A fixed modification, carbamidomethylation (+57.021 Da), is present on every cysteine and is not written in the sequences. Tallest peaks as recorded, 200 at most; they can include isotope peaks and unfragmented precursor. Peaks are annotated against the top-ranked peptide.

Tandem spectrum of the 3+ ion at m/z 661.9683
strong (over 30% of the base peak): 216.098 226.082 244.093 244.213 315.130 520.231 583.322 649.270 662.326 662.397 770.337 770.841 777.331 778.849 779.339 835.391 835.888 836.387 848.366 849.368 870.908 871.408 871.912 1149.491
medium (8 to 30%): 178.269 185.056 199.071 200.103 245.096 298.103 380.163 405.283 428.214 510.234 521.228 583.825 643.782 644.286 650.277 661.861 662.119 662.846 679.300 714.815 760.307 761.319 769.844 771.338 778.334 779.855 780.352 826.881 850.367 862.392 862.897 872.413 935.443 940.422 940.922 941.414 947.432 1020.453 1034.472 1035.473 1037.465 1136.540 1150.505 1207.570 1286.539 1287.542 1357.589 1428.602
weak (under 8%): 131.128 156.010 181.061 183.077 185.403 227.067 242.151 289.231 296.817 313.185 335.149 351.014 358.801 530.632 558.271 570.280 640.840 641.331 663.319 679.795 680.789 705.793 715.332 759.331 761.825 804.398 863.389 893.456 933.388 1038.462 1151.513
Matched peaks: internal QA at 200.103; a(2) at 216.098; b(2)-H2O at 226.082; b(2)-NH3 at 227.067; internal IQ at 242.151; b(2) at 244.093; b(2) 13C at 245.096; b(3)-NH3 at 298.103; internal AIQ at 313.185; b(3) at 315.130; y(2) at 335.149; y(6)-H2O++ at 380.163; b(4) at 428.214; b(10)-H2O++ at 510.234; y(4) at 520.231; y(11)++ at 643.782; y(11)++ 13C at 644.286; y(5) at 649.270; y(5) 13C at 650.277; y(12)++ at 679.300; y(13)++ at 714.815; y(6)-H2O at 759.331; y(6)-NH3 at 760.307; y(14)-H2O++ at 769.844; y(14)-NH3++ at 770.337; y(14)-NH3++ 13C at 770.841; y(14)-NH3++ 13C2 at 771.338; y(6) at 777.331; y(6) 13C at 778.334; y(14)++ at 778.849; y(15)-NH3++ at 826.881; y(7) at 848.366; y(7) 13C at 849.368; y(7) 13C2 at 850.367; y(16)-NH3++ at 862.392; y(16)-NH3++ 13C at 862.897; y(16)++ at 870.908; y(16)++ 13C at 871.408; y(16)++ 13C2 at 871.912; y(16)++ 13C3 at 872.413; y(17)++ at 935.443; y(8) at 947.432; b(10)-NH3 at 1020.453; y(9) at 1034.472; y(9) 13C at 1035.473; b(10) at 1037.465; b(10) 13C at 1038.462; b(11) at 1136.540; y(10) at 1149.491; b(12) at 1207.570; y(11) at 1286.539; y(11) 13C at 1287.542; y(12) at 1357.589
Putative peptide: NEAIQAAHDSVAQEGQCR (prob. 99%)
PTMs: only the fixed ones
Formula: C78H126N28O31S
Precursor mass error: -1.7 ppm
Bonds covered: 15 of 17
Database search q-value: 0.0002
Protein: Ubiquitin carboxyl-terminal hydrolase isozyme L1 (Uchl1, Q9R0P9)
Location: 136-153
Organism: Mus musculus

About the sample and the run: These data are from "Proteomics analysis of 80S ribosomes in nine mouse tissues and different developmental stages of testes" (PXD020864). This sample is of Mus musculus origin. Sample details: material: testis; time: 4 weeks postnatal; extract: 80S ribosome (monosome) proteins. Proteins were digested with trypsin. MS/MS on Orbitrap Fusion Lumos, fragmentation by HCD.